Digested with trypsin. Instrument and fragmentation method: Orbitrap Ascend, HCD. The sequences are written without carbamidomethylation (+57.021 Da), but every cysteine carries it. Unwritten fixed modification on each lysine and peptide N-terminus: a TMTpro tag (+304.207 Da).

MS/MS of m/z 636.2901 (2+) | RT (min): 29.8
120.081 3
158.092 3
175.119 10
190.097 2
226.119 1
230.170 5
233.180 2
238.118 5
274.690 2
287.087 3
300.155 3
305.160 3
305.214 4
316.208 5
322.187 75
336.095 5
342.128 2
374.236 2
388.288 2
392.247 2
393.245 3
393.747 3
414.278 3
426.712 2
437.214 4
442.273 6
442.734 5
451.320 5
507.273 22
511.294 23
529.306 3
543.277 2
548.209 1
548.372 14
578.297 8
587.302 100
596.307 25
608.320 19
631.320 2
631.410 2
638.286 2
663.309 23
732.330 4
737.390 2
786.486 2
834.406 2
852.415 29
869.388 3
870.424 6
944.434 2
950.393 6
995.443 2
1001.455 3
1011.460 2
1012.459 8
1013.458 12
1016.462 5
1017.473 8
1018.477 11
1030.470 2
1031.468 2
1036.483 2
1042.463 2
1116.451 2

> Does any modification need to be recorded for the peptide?
Yes, it carries phosphorylation on S2.

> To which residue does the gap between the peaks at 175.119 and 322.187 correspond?
The step is 147.068; phenylalanine (F) has residue mass 147.068 and matches it.

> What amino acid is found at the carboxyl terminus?
Residue: arginine (R).

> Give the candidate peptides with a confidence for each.
HS[Phospho]PEDFR
P(correct): 99%
Also possible: none

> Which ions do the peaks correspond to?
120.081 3 immonium F
158.092 3 y1-NH3
175.119 10 y1
190.097 2 ?
226.119 1 ?
230.170 5 ?
233.180 2 ?
238.118 5 ?
274.690 2 ?
287.087 3 ?
300.155 3 ?
305.160 3 y2-NH3
305.214 4 cleaved tag
316.208 5 ?
322.187 75 y2
336.095 5 ?
342.128 2 internal-PED
374.236 2 ?
388.288 2 ?
392.247 2 ?
393.245 3 ?
393.747 3 ?
414.278 3 a1
426.712 2 b5-H3PO4^2
437.214 4 y3
442.273 6 b1
442.734 5 ?
451.320 5 ?
507.273 22 ?
511.294 23 b2-H3PO4
529.306 3 ?
543.277 2 ?
548.209 1 ?
548.372 14 ?
578.297 8 ?
587.302 100 precursor-H3PO4^2
596.307 25 ?
608.320 19 ?
631.320 2 ?
631.410 2 ?
638.286 2 ?
663.309 23 y5
732.330 4 y6-H3PO4
737.390 2 b4-H3PO4
786.486 2 ?
834.406 2 ?
852.415 29 b5-H3PO4
869.388 3 ?
870.424 6 ?
944.434 2 ?
950.393 6 b5
995.443 2 ?
1001.455 3 ?
1011.460 2 ?
1012.459 8 ?
1013.458 12 ?
1016.462 5 ?
1017.473 8 ?
1018.477 11 ?
1030.470 2 ?
1031.468 2 ?
1036.483 2 ?
1042.463 2 ?
1116.451 2 ?

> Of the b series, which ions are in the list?
b1 and b5.

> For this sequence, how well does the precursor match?
The error is -0.9 ppm, given a calculated m/z of 636.2907.